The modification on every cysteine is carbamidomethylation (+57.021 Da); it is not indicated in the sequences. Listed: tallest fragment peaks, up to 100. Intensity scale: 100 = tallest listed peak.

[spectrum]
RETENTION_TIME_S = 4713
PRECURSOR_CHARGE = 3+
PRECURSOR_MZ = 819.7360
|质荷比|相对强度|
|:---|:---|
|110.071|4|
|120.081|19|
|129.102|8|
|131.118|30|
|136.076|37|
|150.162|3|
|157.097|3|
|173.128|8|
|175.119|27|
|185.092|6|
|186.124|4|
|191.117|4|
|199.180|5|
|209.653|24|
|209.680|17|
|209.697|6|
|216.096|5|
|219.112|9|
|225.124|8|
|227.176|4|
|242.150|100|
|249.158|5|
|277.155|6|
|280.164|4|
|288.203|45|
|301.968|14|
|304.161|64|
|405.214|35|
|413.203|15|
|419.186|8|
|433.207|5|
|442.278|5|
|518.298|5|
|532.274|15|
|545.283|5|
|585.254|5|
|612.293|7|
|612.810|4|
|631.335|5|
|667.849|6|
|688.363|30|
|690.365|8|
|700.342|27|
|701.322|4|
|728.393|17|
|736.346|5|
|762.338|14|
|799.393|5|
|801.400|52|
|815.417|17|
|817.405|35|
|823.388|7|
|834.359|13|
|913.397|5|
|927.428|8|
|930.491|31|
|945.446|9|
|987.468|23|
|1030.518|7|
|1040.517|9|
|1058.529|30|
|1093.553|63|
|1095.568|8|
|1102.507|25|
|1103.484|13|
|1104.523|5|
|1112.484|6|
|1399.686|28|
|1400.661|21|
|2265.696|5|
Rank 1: HKGGEVYSSLPSLDGDSPDLDIR (very likely)
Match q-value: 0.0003; Measured neutral mass: 2456.186 Da; Residues the ladder does not order: H1-S9, P11-L13, G15-D16, D19-D21
Fragment ions:
175.119 y1
288.203 y2
631.335 y5
728.393 y6
815.417 y7
987.468 y9
1102.507 y10
1399.686 y13
700.342 y13^2+
945.446 b9
1058.529 b10
927.428 b9-H2O
1040.517 b10-H2O
612.810 b12-H2O^2+
413.203 internal PSLD
585.254 internal PSLDGD
110.071 imm. H
136.076 imm. Y

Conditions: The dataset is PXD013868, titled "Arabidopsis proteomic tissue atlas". The sample material stems from Arabidopsis thaliana. Sample conditions: strain: Columbia-0; genotype: wild type. Cleavage enzyme: trypsin. The fragmentation method was HCD, and the measurements were made on Q Exactive HF.